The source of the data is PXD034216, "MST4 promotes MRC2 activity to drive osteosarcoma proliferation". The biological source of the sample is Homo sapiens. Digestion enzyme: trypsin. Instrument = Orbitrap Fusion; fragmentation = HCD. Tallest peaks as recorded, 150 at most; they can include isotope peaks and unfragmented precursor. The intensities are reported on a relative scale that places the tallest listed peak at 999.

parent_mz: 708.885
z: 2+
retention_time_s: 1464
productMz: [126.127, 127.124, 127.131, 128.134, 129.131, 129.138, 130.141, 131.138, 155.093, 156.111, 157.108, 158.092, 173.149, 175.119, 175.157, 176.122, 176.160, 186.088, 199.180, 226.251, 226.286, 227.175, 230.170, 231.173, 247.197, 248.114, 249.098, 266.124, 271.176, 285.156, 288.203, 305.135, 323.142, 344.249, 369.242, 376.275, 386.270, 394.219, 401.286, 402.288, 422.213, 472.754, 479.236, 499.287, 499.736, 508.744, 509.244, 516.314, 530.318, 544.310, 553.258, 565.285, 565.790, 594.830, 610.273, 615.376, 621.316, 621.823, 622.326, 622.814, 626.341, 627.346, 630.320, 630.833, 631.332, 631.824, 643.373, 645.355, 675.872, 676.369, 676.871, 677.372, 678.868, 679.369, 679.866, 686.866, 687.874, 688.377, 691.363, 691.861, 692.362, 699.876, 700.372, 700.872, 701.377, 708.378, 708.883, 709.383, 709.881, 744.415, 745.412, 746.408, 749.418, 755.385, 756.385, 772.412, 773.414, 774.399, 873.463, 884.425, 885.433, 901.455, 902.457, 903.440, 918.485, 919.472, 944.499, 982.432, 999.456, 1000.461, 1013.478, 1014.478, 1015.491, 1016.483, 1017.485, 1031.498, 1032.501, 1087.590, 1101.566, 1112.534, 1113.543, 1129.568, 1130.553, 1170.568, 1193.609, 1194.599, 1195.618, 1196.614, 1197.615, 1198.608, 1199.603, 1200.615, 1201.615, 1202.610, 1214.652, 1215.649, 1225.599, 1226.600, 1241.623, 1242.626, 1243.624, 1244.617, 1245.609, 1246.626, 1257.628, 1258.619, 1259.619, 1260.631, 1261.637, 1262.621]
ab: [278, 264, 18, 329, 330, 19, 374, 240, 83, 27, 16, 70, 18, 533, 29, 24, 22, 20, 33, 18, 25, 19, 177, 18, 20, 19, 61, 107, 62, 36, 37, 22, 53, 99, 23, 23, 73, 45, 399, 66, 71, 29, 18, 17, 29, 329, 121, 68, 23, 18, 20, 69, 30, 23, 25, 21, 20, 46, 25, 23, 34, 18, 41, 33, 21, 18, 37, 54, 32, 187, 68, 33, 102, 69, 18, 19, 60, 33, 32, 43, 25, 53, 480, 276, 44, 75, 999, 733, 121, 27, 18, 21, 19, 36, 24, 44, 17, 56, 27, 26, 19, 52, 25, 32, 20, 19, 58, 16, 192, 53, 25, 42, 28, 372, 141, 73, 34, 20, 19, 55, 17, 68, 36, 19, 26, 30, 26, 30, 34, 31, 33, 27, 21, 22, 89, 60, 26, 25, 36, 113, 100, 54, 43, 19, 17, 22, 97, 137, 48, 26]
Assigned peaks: 175.119 = y1 +R | 288.203 = y2 +L | 401.286 = y3 +L | 516.314 = y4 +D | 645.355 = y5 +E | 774.399 = y6 +E | 903.440 = y7 +E | 1031.498 = y8 +Q | 386.270 = b1 +(tmt)-R | 643.373 = b3 +QE | 772.412 = b4 +E | 901.455 = b5 +E | 1016.483 = b6 +D | 508.744 = b6²⁺ | 1129.568 = b7 +L | 565.285 = b7²⁺ | 621.823 = b8²⁺ +L | 157.108 = y1-H2O | 158.092 = y1-NH3 | 271.176 = y2-NH3 | 499.287 = y4-NH3 | 1014.478 = y8-NH3 | 626.341 = b3-NH3 | 755.385 = b4-NH3 | 884.425 = b5-NH3 | 999.456 = b6-NH3 | 499.736 = b6-H2O²⁺ | 1112.534 = b7-NH3 | 615.376 = a3 | 744.415 = a4 | 873.463 = a5 | 1101.566 = a7 | 699.876 = parent-H2O²⁺ | 700.372 = parent-NH3²⁺ | 708.883 = parent²⁺ | 199.180 = internal LL-CO | 227.175 = internal LL | 230.170 = intact tag | 126.127 = tag reporter | 127.124 = tag reporter | 127.131 = tag reporter | 128.134 = tag reporter | 129.131 = tag reporter | 129.138 = tag reporter | 130.141 = tag reporter | 131.138 = tag reporter | 176.122 = y1+i | 231.173 = intact tag+i | 402.288 = y3+i | 509.244 = b6²⁺+i | 565.790 = b7²⁺+i | 622.326 = b8²⁺+i | 627.346 = b3-NH3+i | 700.872 = parent-NH3²⁺+i | 701.377 = parent-NH3²⁺+2i | 709.383 = parent²⁺+i | 709.881 = parent²⁺+2i | 745.412 = a4+i | 756.385 = b4-NH3+i | 773.414 = b4+i | 885.433 = b5-NH3+i | 902.457 = b5+i | 1000.461 = b6-NH3+i | 1017.485 = b6+i | 1032.501 = y8+i | 1113.543 = b7-NH3+i
ID: (tmt)-RQEEEDLLR, 99%
PTMs: a TMT 6/10/11-plex tag on the N-terminus
Theoretical neutral mass: 1415.7571 Da
Explained intensity: 71%
Source protein: Isoform 4 of Inhibitor of nuclear factor kappa-B kinase-interacting protein (IKBIP, Q70UQ0-4)
Taxon: Homo sapiens